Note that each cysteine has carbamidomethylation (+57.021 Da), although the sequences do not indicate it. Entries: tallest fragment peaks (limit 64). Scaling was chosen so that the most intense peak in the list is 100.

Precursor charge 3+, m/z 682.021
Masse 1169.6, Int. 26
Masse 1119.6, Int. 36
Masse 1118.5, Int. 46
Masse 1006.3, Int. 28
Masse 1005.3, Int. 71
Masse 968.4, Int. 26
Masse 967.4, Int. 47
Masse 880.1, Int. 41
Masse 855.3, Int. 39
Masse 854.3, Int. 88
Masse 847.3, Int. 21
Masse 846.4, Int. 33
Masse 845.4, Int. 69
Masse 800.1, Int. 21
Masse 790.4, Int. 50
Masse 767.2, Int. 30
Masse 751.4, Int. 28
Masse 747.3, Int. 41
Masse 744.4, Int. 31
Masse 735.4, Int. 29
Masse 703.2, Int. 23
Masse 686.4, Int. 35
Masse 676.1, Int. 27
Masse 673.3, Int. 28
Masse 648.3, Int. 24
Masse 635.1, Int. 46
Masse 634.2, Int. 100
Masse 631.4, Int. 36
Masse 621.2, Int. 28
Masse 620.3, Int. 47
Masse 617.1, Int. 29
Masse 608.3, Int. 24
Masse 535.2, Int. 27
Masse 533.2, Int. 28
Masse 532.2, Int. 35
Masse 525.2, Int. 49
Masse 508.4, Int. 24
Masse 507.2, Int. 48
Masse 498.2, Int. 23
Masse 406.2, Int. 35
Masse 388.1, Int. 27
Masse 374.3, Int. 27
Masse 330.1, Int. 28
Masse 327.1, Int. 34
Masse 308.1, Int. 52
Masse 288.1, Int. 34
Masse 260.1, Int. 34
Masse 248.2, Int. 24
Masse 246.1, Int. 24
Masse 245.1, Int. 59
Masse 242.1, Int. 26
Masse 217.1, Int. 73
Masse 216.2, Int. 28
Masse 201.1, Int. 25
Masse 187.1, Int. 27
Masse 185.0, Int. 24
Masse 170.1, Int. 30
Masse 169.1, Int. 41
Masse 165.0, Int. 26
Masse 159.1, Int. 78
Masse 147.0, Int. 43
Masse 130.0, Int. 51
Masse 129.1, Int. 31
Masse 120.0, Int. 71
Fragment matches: 147.0 y1 +K | 248.2 y2 +T | 406.2 y4 +AS | 507.2 y5 +T | 620.3 y6 +L | 767.2 y7 +M[Oxidation] | 854.3 y8 +S | 967.4 y9 +L | 1169.6 y11 +TT | 308.1 b2 +FC | 535.2 b4 +LN | 634.2 b5 +V | 747.3 b6 +I | 374.3 b6²⁺ | 129.1 y1-H2O | 388.1 y4-H2O | 617.1 b5-NH3 | 676.1 p-H2O³⁺ | 120.0 imm. F | 635.1 b5 M+1 | 855.3 y8 M+1 | 968.4 y9 M+1
Proposed peptides:
#1 FCLNVIQTTLSM[Oxidation]LTASTK, very high
Elemental formula: C88H150N22O29S2 | Calculated monoisotopic mass: 2043.0380 Da | Intensity explained: 38% | Cleavages seen: 13 of 17 | Protein: Integrator complex subunit 2 (IntS2, Q9VX31) | Protein positions: 1000-1017 | Measured neutral mass: 2043.041 Da | Order taken from the database: F1-C2, L3-N4, A15-S16

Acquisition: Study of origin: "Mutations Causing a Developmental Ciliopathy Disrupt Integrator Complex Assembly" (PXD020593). Species in the dataset: Drosophila melanogaster and Homo sapiens. Sample conditions: strain: S2. The protease used was trypsin. Measured on Orbitrap Fusion. Low-resolution MS/MS; allow 0.5 m/z on fragment masses.